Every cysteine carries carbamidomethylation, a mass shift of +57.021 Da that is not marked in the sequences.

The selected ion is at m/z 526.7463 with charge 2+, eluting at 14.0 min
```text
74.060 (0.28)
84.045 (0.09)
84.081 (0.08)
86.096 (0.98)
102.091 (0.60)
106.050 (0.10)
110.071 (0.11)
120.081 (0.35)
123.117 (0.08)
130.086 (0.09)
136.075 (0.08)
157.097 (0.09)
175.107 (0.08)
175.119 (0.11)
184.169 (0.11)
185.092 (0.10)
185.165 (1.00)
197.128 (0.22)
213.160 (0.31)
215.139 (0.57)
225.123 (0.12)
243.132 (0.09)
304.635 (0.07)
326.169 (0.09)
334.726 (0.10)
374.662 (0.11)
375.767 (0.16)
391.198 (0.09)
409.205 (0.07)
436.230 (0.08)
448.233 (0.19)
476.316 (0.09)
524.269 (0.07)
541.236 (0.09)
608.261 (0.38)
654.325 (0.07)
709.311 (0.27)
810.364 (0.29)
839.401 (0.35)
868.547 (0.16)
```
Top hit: ELTTCCIR
How sure: 99%
Formula: C41H73N13O15S2; Calculated mass: 1051.4791 Da; Error: -1.0 ppm; Bond coverage: 5 of 7; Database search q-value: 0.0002; Stretches of unproven order: E1-L2, C6-I7
What each peak is: 86.096 = imm. L/I, 215.139 = a2, 608.261 = y4, 810.364 = y6, 74.060 = imm. T, 709.311 = y5, 448.233 = y3, 225.123 = b2-H2O, 175.119 = y1, 84.045 = imm. E-H2O, 243.132 = b2, 326.169 = b3-H2O, 304.635 = y4++

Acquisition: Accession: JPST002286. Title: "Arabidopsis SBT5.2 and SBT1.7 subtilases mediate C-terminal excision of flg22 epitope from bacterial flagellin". Recorded for this sample: organism: Arabidopsis thaliana; strain: Columbia; material: native 2D gel piece of submerged culture medium; genotype: wild type; medium: B5 liquid medium with 1% sucrose; extract: in-gel Lys-C/trypsin digest. The proteins underwent trypsin digestion. Fragmentation was carried out by HCD, with Q Exactive as the instrument.